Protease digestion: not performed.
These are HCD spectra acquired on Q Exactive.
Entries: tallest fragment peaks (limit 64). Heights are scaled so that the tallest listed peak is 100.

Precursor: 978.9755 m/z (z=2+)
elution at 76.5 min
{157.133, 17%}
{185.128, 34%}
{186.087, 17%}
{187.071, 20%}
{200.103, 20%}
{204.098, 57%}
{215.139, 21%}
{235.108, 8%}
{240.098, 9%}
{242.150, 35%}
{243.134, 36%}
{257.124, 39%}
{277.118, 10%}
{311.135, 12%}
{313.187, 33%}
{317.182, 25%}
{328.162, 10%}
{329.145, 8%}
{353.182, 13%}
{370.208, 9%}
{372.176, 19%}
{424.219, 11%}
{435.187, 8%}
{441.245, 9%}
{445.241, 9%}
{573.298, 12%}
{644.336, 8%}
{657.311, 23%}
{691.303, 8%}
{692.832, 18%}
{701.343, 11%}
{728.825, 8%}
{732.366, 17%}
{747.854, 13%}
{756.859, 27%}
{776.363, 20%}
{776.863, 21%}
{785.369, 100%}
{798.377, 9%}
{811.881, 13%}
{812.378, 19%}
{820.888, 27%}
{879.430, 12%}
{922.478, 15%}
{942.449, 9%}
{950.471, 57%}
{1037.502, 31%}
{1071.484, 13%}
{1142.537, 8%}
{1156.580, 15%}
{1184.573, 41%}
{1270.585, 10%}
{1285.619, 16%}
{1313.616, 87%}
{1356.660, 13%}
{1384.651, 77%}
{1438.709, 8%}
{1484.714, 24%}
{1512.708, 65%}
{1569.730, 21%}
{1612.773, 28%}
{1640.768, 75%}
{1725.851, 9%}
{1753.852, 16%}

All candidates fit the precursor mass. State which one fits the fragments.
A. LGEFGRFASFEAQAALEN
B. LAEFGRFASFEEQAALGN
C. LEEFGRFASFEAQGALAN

Option C. How many b and y ions match? 0 for A, 7 for B and 24 for C.

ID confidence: 0.99
Marked peaks: [(157.133, "int(AL-CO)"), (185.128, "int(AL)"), (186.087, "y2-H2O"), (187.071, "y2-NH3"), (200.103, "int(AQ)"), (204.098, "y2"), (215.139, "a2"), (235.108, "int(SF)"), (242.150, "int(GAL)"), (243.134, "b2"), (257.124, "int(AQG)"), (277.118, "int(EF)"), (311.135, "int(EAQ-H2O)"), (313.187, "int(GALA)"), (317.182, "y3"), (328.162, "int(AQGA)"), (329.145, "int(EAQ)"), (370.208, "y4-H2O"), (372.176, "b3"), (435.187, "int(ASFE)"), (445.241, "y5"), (573.298, "y6"), (644.336, "y7"), (657.311, "b11++"), (692.832, "b12++"), (732.366, "b6"), (747.854, "b13-H2O++"), (756.859, "b13++"), (776.363, "b14-H2O++"), (776.863, "b14-NH3++"), (785.369, "b14++"), (811.881, "b15-H2O++"), (812.378, "b15-NH3++"), (820.888, "b15++"), (879.430, "b7"), (922.478, "a8"), (950.471, "b8"), (1037.502, "b9"), (1156.580, "a10"), (1184.573, "b10"), (1285.619, "a11"), (1313.616, "b11"), (1356.660, "a12"), (1384.651, "b12"), (1438.709, "y14"), (1484.714, "a13"), (1512.708, "b13"), (1569.730, "b14"), (1612.773, "a15"), (1640.768, "b15"), (1725.851, "a16"), (1753.852, "b16")]